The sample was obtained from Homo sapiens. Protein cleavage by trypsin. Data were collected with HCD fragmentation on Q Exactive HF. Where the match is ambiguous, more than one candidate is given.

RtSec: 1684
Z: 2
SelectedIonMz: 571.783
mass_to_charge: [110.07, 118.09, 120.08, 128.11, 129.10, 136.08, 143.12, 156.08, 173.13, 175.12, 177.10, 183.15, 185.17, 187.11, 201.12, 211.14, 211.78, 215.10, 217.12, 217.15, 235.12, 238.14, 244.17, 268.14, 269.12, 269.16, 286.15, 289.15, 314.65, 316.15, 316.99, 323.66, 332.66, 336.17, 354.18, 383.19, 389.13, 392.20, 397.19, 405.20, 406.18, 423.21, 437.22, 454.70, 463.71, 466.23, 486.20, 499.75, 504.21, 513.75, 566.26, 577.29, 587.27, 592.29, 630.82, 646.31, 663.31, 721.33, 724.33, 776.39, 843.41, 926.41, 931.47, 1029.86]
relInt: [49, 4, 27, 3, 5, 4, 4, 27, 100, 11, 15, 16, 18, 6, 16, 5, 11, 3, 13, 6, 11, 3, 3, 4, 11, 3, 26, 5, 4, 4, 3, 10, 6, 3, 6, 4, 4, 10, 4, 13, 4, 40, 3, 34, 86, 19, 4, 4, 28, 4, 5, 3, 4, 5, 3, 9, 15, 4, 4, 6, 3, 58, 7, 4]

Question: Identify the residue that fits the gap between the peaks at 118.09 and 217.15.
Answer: The gap equals 99.06 and corresponds to valine (V), which has a residue mass of 99.07.

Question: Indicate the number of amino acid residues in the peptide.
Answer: 10 residues long.

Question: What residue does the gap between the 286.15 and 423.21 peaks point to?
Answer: The gap is 137.06, which matches histidine (H), residue mass 137.06.

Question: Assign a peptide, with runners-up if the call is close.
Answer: ERHPGSFDVV - 99%

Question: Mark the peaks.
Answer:
| m/z | ion |
|---|---|
| 463.71 | b8++ |
| 926.41 | b8 |
| 110.07 | H immonium |
| 423.21 | b3 |
| 454.70 | b8-H2O++ |
| 504.21 | int(PGSFD) |
| 120.08 | F immonium |
| 286.15 | b2 |
| 405.20 | b3-H2O |
| 269.12 | b2-NH3 |
| 235.12 | int(HP) |
| 323.66 | b6-H2O++ |
| 646.31 | b6-H2O |
| 217.15 | y2 |
| 332.66 | b6++ |
| 187.11 | int(DV-CO) |
| 289.15 | b5++ |
| 406.18 | b3-NH3 |
| 268.14 | b2-H2O |
| 118.09 | y1 |
| 397.19 | b7-H2O++ |
| 215.10 | int(DV) |
| 577.29 | b5 |

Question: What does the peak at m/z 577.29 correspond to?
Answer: The m/z 577.29 peak is b5, meaning the first 5 residues (ERHPG), charge 1+.